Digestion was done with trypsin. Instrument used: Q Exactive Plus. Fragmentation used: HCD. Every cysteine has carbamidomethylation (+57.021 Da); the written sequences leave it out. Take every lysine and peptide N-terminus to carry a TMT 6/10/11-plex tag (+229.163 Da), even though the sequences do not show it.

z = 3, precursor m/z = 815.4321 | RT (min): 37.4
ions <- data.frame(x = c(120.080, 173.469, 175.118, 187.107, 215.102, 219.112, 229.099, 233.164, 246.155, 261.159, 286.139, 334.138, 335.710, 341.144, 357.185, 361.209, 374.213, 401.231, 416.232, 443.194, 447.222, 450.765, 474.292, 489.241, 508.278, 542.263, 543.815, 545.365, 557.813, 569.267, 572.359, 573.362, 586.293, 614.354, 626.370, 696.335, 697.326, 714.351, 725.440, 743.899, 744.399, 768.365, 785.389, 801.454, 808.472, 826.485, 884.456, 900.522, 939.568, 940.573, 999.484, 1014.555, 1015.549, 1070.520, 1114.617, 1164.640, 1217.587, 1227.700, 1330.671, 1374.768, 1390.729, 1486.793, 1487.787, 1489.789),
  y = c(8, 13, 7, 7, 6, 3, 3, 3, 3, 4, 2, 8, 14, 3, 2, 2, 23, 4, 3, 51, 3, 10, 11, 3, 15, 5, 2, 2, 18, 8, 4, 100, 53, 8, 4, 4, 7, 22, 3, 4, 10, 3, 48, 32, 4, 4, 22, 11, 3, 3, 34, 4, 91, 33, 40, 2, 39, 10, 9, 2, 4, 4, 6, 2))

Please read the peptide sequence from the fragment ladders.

The precursor has m/z 815.4321 and charge 3+, which gives a neutral mass of 2443.274 Da.

y series, C-terminal residue first, counted from water plus a proton (19.018):
y1 175.118: +156.100 = R
y2 246.155: +71.037 = A
y3 374.213: +128.058 = Q
y4 489.241: +115.028 = D
y5 586.293: +97.052 = P
y6 714.351: +128.058 = Q
y7 785.389: +71.038 = A
y8 884.456: +99.067 = V
y9 999.484: +115.028 = D
y10 1070.520: +71.036 = A
y11 1217.587: +147.067 = F
y12 1330.671: +113.084 = L/I
Step from the final y ion to the whole peptide (MH+): 1113.61 = residues not identified by this step

b series (read from the N-terminus; start 1.007, a proton):
b1 361.209: +360.202 = M with the terminal +229.16
b2 474.292: +113.083 = L/I
b3 573.362: +99.070 = V
b5 801.454: +228.092 = a gap that fits D + L/I, or E + V, or M + P, or N + N (order open)
b6 900.522: +99.068 = V
b7 1015.549: +115.027 = D
b8 1114.617: +99.068 = V
b9 1227.700: +113.083 = L/I
b10 1374.768: +147.068 = F

Sequence with mass gaps: MLV[228.092]VDVLFADVAQPDQAR. L is written for L/I.

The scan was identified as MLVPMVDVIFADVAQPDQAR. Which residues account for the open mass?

PM weighs 228.093, for the gap of 228.092.
The whole peptide comes to 2443.281 Da, against 2443.274 measured.

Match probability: 99%
Assignments: 175.12 y1+, 246.16 y2+, 374.21 y3+, 489.24 y4+, 586.29 y5+, 714.35 y6+, 785.39 y7+, 884.46 y8+, 999.48 y9+, 1070.52 y10+, 1217.59 y11+, 1330.67 y12+, 361.21 b1+, 474.29 b2+, 573.36 b3+, 801.45 b5+, 900.52 b6+, 1015.55 b7+, 1114.62 b8+, 1227.70 b9+, 1374.77 b10+, 357.19 y3-NH3+, 569.27 y5-NH3+, 696.34 y6-H2O+, 697.33 y6-NH3+, 768.37 y7-NH3+, 545.37 a3+, 187.11 internal-VD-CO, 215.10 internal-VD, 219.11 internal-FA, 229.10 internal-PM, 233.16 internal-IF-CO, 261.16 internal-IF, 286.14 internal-ADV, 334.14 internal-FAD, 341.14 internal-QPD, 443.19 internal-PMVD, 447.22 internal-IFAD, 542.26 internal-PMVDV, 120.08 imm F